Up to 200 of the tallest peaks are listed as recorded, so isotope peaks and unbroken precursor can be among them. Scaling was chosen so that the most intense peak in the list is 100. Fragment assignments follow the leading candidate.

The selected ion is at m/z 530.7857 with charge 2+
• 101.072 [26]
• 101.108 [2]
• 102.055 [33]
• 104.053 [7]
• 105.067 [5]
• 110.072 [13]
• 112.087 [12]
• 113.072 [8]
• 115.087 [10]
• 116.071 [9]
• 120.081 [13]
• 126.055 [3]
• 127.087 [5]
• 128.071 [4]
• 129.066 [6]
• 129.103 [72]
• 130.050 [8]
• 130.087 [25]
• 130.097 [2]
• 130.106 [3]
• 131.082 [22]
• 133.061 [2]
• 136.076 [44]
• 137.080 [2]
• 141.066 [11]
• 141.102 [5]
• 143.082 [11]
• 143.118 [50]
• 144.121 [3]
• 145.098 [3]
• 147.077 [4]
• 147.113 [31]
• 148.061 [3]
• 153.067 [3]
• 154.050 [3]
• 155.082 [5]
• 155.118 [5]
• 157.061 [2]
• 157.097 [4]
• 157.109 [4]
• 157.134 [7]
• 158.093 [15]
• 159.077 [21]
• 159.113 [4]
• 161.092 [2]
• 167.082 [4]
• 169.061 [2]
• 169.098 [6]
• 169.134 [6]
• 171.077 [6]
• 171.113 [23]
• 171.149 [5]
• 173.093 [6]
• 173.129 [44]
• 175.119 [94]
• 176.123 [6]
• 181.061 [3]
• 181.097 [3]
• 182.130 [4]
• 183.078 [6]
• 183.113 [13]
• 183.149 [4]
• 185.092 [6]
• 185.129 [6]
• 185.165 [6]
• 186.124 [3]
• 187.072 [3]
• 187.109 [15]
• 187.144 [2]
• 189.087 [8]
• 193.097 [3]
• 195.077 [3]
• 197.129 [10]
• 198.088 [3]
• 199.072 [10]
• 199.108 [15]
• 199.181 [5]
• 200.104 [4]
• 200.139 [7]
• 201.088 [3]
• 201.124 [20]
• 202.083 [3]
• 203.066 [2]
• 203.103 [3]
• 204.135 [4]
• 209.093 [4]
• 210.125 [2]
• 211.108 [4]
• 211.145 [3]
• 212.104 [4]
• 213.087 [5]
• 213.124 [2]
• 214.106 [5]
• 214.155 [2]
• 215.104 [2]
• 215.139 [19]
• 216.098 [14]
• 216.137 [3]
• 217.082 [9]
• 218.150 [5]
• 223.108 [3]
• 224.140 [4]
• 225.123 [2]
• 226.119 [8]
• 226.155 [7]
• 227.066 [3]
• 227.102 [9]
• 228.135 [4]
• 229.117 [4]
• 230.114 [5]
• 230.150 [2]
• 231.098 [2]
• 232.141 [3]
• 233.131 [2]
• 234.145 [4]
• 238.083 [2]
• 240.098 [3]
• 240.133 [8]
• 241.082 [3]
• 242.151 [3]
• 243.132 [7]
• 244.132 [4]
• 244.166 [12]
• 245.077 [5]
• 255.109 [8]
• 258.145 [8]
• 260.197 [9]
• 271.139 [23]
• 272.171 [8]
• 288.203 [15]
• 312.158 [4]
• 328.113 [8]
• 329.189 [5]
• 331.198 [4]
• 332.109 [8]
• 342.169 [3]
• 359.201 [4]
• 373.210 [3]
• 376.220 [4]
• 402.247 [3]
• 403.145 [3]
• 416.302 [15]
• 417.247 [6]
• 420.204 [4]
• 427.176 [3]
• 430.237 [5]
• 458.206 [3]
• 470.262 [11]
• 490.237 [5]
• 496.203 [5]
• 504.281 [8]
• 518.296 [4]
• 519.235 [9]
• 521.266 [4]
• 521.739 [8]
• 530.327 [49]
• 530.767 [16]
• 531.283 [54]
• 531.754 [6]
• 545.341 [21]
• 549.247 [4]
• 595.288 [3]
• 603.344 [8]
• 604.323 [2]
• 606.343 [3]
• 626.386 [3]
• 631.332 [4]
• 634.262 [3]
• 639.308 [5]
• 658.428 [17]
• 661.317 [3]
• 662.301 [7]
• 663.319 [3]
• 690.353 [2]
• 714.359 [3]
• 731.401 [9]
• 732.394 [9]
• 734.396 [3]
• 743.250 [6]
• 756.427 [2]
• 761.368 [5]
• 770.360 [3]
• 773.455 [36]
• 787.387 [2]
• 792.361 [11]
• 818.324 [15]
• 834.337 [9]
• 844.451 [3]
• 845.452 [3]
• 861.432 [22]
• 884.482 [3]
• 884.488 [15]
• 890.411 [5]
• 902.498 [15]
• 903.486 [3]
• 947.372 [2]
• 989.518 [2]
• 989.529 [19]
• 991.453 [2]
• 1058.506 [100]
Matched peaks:
m/z 101.108: immonium K
m/z 102.055: immonium E
m/z 112.087: immonium R-NH3
m/z 131.082: a2
m/z 141.066: b2-H2O
m/z 157.109: y1-H2O
m/z 158.093: y1-NH3
m/z 159.077: b2
m/z 175.119: y1
m/z 176.123: y1 M+1
m/z 288.203: y2
m/z 332.109: SED internal
m/z 403.145: b4
m/z 416.302: y3
m/z 545.341: y4
m/z 658.428: y5
m/z 756.427: y6-NH3
m/z 773.455: y6
m/z 884.488: y7-H2O
m/z 902.498: y7
m/z 989.529: y8
What it could be: {"ASEDLEKLR": 0.99}
Mods: none | Formula: C44H77N13O17 | Monoisotopic mass: 1059.5560 Da | Backbone bonds with an ion: 8 of 8 | Protein match: Histone acetyltransferase KAT7 (KAT7, O95251) | Order not shown by the fragments: none

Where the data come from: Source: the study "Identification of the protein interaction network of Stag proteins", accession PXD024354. Organism of origin: Homo sapiens. The study maps chromatin-bound STAG1 (SA1) interaction partners in HCT116 cells with and without acute auxin-induced RAD21 (cohesin) degradation. SA1 immunoprecipitations from untreated, auxin-treated, control siRNA and SA1 siRNA cells, plus IgG mock pulldowns, were compared by label-free quantification in three biological replicates. Sample conditions: strain: HCT116 RAD21-mAID-mClover OsTIR1; material: chromatin-bound protein immunoprecipitate. Protease for the digest: trypsin. Acquisition instrument: Q Exactive. Processing: isotope clusters collapsed and converted to charge 1; other peaks left as measured.